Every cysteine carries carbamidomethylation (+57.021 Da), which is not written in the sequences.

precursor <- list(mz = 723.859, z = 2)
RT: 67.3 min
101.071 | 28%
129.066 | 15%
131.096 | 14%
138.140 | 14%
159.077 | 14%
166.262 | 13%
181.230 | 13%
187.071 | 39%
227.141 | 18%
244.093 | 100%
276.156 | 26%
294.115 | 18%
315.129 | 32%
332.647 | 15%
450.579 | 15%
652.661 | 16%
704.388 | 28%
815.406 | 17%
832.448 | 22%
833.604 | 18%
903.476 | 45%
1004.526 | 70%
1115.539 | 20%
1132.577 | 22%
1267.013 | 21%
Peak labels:
mz,ion
276.156,y_2 +EK
704.388,y_6
832.448,y_7 +Q
903.476,y_8 +A
1004.526,y_9 +T
1132.577,y_10 +Q
187.071,b_2 +DA
244.093,b_3 +G
315.129,b_4 +A
815.406,y_7-NH3
1115.539,y_10-NH3
159.077,a_2
129.066,int AG
101.071,imm Q
Peptide call: DAGAQTAQVETVEK
Confidence: 99%
Modified residues: none | Theoretical neutral mass: 1445.6998 Da | Intensity explained: 73% | Bonds covered: 8 of 13 | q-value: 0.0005 | Source protein: Phosphoglycerate kinase (LOC112281452, A9TC11) | Position in protein: 63-76 | Observed mass: 1445.703 Da | Termini: one end was not made by the enzyme

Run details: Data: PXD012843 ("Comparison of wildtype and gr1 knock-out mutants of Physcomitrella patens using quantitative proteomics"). Species of origin: Physcomitrium patens. Sample details: material: protonema; treatment: low light; mixed genotypes: wild type background (plastid roGFP2 sensor line) and gr1 knockout. The digest was prepared with trypsin. Precursors were fragmented using HCD; instrument: Q Exactive.